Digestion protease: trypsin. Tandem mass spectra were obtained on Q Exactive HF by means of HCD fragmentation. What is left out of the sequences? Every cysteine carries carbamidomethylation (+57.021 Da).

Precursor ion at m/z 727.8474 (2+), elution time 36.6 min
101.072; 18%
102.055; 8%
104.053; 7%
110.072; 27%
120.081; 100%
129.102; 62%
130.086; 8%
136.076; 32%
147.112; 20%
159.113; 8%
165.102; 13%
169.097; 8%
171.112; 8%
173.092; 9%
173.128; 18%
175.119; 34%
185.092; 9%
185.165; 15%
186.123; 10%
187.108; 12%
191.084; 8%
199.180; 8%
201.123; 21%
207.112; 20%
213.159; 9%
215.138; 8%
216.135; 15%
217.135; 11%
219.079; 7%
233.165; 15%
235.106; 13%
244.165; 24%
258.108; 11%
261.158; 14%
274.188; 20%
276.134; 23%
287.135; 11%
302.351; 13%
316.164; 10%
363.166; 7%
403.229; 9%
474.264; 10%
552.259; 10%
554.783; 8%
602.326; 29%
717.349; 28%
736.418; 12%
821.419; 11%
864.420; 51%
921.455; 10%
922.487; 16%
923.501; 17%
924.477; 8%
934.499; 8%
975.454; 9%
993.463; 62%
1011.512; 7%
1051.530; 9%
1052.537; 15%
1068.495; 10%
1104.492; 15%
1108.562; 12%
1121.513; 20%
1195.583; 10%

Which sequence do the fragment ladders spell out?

Since the precursor at m/z 727.8474 has charge 2+, its neutral mass is 1453.680 Da.

y series read C-terminus first; origin at water plus a proton (19.018):
y1 175.119: +156.101 = R
y2 274.188: +99.069 = V
y3 403.229: +129.041 = E
y4 474.264: +71.035 = A
y5 602.326: +128.062 = Q
y6 717.349: +115.023 = D
y7 864.420: +147.071 = F
y8 993.463: +129.043 = E
y9 1121.513: +128.050 = Q
Difference between MH+ and the last y ion: 333.17 = residues not identified by this step

Reading, N- to C-terminus: <gap 333.17>QEFDQAEVR (unresolved stretches are given as masses).

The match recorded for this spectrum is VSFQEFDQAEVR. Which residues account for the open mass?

333.17 = VSF (calculated 333.169)
Its calculated mass is 1453.684 Da, and the precursor gives 1453.680.

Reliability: 0.99
Assignments:
imm Q 101.072
imm E 102.055
imm F 120.081
a2 159.113
b2-H2O 169.097
y1 175.119
b2 187.108
y2 274.188
b3-H2O 316.164
int(SFQ) 363.166
y3 403.229
y4 474.264
y9-H2O 2+ 552.259
y5 602.326
y6 717.349
y7 864.420
y8-H2O 975.454
y8 993.463
y9-NH3 1104.492
y9 1121.513